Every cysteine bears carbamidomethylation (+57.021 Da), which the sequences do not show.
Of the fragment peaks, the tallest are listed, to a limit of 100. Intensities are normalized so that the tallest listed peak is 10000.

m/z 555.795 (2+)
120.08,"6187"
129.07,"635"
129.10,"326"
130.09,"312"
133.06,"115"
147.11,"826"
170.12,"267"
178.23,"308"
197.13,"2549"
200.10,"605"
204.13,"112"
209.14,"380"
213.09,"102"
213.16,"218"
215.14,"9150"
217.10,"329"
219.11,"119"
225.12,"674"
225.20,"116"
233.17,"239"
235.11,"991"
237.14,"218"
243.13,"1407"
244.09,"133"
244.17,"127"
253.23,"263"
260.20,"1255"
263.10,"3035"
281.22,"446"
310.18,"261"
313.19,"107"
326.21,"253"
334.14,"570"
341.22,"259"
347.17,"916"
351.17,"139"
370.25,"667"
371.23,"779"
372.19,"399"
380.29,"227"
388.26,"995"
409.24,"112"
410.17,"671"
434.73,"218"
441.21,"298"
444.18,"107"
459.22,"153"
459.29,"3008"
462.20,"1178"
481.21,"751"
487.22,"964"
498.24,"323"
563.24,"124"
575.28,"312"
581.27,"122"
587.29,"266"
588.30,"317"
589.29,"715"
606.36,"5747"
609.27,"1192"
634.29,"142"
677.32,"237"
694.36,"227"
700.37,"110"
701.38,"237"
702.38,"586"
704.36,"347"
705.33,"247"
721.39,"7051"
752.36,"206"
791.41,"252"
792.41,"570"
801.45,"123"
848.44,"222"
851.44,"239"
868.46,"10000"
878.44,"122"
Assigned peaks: immonium F at 120.08 | y1-H2O at 129.10 | y1-NH3 at 130.09 | y1 at 147.11 | int. AQ at 200.10 | a2 at 215.14 | int. FA at 219.11 | b2-H2O at 225.12 | int. FD-CO at 235.11 | b2 at 243.13 | y2 at 260.20 | int. FD at 263.10 | int. AQI at 313.19 | int. DFA at 334.14 | int. FAQ at 347.17 | y3-H2O at 370.25 | y3-NH3 at 371.23 | b3-H2O at 372.19 | y3 at 388.26 | int. FDF at 410.17 | y7++ at 434.73 | y4 at 459.29 | int. DFAQ at 462.20 | int. FDFA at 481.21 | b4-H2O at 487.22 | y5 at 606.36 | b5-H2O at 634.29 | y6-NH3 at 704.36 | b6-H2O at 705.33 | y6 at 721.39 | y7-NH3 at 851.44 | y7 at 868.46
Suggested sequence: EIFDFAQIK (secure, 99%)
Mods: none
Chemical formula: C53H79N11O15
Theoretical neutral mass: 1109.5757 Da
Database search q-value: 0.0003
Source protein: phosphoglucomutase (alpha-D-glucose-1,6-bisphosphate-dependent) (LOC113503659, A0A7E5WL71)
Residues: 197-205
Precursor neutral mass: 1109.575 Da
Order taken from the database: E1-I2

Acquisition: Organisms in this study: Spodoptera frugiperda and Trichoplusia ni. Sample details: strain: High Five; material: cells; extract: tryptic peptides, high pH reversed-phase prefractionated; method: MaxQuant Andromeda peak list, HCD FTMS. Digestion protease: trypsin. Where isotope peaks gave a fragment's charge, it was converted to its singly charged m/z.